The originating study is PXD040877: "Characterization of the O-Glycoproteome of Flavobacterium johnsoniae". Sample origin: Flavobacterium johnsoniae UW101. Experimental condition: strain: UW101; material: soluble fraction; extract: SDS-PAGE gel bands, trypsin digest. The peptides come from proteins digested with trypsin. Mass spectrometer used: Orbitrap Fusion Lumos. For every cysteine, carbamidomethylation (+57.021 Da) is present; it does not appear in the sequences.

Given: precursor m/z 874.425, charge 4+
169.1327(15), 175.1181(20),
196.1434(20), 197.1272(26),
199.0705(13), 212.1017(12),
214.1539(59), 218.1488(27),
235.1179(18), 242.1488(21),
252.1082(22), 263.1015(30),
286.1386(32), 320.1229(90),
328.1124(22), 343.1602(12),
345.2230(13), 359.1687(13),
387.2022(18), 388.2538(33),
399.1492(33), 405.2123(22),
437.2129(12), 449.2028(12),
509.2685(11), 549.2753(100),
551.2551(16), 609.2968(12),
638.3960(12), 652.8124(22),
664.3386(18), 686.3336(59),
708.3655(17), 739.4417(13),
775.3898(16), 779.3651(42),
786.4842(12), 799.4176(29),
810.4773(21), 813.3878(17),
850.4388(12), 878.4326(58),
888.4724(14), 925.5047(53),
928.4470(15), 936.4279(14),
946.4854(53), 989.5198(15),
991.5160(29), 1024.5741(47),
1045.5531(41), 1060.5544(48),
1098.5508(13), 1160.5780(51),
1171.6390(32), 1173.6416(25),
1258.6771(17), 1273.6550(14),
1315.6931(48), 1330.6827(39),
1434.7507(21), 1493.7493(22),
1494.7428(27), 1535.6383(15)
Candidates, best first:
1) QIIGDYTFSTHNPDGEILYGIDVFIHPNYR, probability 90%
PTMs: none
Share of listed intensity explained: 37%
Cleavages seen: 11 of 29
From protein: Nitrilase/cyanide hydratase and apolipoprotein N-acyltransferase (Fjoh_0869, A5FLL0)
Position in protein: 98-127
Measured neutral mass: 3493.671 Da
Stretches of unproven order: Q1-I2, I3-L18, P27-Y29
Ions assigned:
169.1327(15) ?, 175.1181(20) y1,
196.1434(20) ?, 197.1272(26) ?,
199.0705(13) ?, 212.1017(12) ?,
214.1539(59) a2, 218.1488(27) ?,
235.1179(18) ?, 242.1488(21) b2,
252.1082(22) ?, 263.1015(30) ?,
286.1386(32) int(IGD), 320.1229(90) ?,
328.1124(22) ?, 343.1602(12) ?,
345.2230(13) ?, 359.1687(13) ?,
387.2022(18) ?, 388.2538(33) ?,
399.1492(33) int(PDGE), 405.2123(22) ?,
437.2129(12) ?, 449.2028(12) int(IGDY),
509.2685(11) b5-H2O, 549.2753(100) y4,
551.2551(16) ?, 609.2968(12) ?,
638.3960(12) ?, 652.8124(22) ?,
664.3386(18) ?, 686.3336(59) y5,
708.3655(17) ?, 739.4417(13) ?,
775.3898(16) ?, 779.3651(42) ?,
786.4842(12) ?, 799.4176(29) y6,
810.4773(21) ?, 813.3878(17) ?,
850.4388(12) ?, 878.4326(58) ?,
888.4724(14) ?, 925.5047(53) ?,
928.4470(15) ?, 936.4279(14) b17-NH3^2,
946.4854(53) y7, 989.5198(15) ?,
991.5160(29) ?, 1024.5741(47) ?,
1045.5531(41) y8, 1060.5544(48) ?,
1098.5508(13) ?, 1160.5780(51) y9,
1171.6390(32) ?, 1173.6416(25) ?,
1258.6771(17) ?, 1273.6550(14) y10,
1315.6931(48) ?, 1330.6827(39) y11,
1434.7507(21) ?, 1493.7493(22) y12,
1494.7428(27) y12 iso1, 1535.6383(15) ?